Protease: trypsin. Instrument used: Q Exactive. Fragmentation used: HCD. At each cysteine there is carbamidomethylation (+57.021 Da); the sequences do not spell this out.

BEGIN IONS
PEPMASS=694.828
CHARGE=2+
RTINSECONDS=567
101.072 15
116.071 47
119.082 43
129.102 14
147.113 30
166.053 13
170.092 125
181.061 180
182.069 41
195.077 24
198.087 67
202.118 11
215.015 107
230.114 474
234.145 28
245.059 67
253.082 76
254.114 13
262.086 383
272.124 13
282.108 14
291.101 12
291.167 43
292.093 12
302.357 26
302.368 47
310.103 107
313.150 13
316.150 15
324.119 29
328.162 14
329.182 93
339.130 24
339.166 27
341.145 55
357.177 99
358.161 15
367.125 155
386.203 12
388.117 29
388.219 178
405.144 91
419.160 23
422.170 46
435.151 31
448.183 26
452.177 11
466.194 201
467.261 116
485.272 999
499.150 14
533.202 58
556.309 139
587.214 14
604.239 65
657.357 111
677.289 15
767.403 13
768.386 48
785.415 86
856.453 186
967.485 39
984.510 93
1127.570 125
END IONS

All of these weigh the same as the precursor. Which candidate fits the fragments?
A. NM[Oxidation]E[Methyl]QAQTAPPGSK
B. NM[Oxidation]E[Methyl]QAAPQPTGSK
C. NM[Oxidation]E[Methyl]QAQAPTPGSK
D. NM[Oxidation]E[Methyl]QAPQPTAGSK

NM[Oxidation]E[Methyl]QAQTAPPGSK (A). Matched b and y ions per candidate: 16 for A, 11 for B, 14 for C and 11 for D.

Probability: 0.90
Marked peaks:
| m/z | ion |
|---|---|
| 147.113 | y_1 |
| 234.145 | y_2 |
| 291.167 | y_3 |
| 388.219 | y_4 |
| 485.272 | y_5 |
| 556.309 | y_6 |
| 657.357 | y_7 |
| 329.182 | y_7^2 |
| 785.415 | y_8 |
| 856.453 | y_9 |
| 984.510 | y_10 |
| 1127.570 | y_11 |
| 262.086 | b_2 |
| 405.144 | b_3 |
| 533.202 | b_4 |
| 604.239 | b_5 |
| 129.102 | y_1-18 |
| 467.261 | y_5-18 |
| 767.403 | y_8-18 |
| 768.386 | y_8-17 |
| 967.485 | y_10-17 |
| 198.087 | b_2-64 |
| 245.059 | b_2-17 |
| 341.145 | b_3-64 |
| 388.117 | b_3-17 |
| 587.214 | b_5-17 |
| 202.118 | int(QT-28) |
| 230.114 | int(QT) |
| 254.114 | int(E[Methyl]Q-18) |
| 272.124 | int(E[Methyl]Q) |
| 291.101 | int(M[Oxidation]E[Methyl]) |
| 328.162 | int(QAQ) |
| 339.166 | int(PPGS) |
| 419.160 | int(M[Oxidation]E[Methyl]Q) |
| 101.072 | Imm-Q |